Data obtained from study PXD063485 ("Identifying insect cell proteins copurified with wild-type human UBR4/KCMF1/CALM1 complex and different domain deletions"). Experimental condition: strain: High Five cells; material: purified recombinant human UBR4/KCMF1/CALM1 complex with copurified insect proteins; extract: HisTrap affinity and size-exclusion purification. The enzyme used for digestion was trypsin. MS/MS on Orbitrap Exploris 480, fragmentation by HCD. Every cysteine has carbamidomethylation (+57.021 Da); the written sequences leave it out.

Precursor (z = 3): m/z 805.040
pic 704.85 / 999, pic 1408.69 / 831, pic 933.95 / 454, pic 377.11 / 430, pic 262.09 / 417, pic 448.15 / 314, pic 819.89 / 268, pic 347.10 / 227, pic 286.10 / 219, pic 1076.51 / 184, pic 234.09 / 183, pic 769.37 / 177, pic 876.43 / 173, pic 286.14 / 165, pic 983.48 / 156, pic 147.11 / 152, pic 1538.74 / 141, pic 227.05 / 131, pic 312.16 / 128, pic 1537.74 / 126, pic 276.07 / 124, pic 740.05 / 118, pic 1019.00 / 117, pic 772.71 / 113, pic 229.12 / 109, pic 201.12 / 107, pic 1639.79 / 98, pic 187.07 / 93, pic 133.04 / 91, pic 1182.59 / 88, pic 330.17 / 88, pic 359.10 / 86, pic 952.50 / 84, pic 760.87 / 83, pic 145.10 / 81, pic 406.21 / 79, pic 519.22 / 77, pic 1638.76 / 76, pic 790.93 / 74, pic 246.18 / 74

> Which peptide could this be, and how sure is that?
TCDAVDLTEPETEYRVQCVK
How sure: 0.99

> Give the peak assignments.
704.85 -> y11++; 1408.69 -> y11+; 933.95 -> y15++; 377.11 -> b3+; 262.09 -> b2+; 448.15 -> b4+; 819.89 -> y13++; 347.10 -> CDA internal; 1076.51 -> y18++; 234.09 -> a2+; 769.37 -> y12++; 876.43 -> y14++; 286.14 -> DAV internal; 983.48 -> y16++; 147.11 -> y1+; 1538.74 -> y12+ iso1; 312.16 -> DLT-H2O internal; 1537.74 -> y12+; 276.07 -> CD internal; 1019.00 -> y17++; 229.12 -> DL internal; 201.12 -> DL-CO internal; 187.07 -> DA internal; 133.04 -> Imm-C(cam); 1182.59 -> y9+; 330.17 -> DLT internal; 359.10 -> b3-H2O+; 952.50 -> y7+; 406.21 -> y3+; 246.18 -> y2+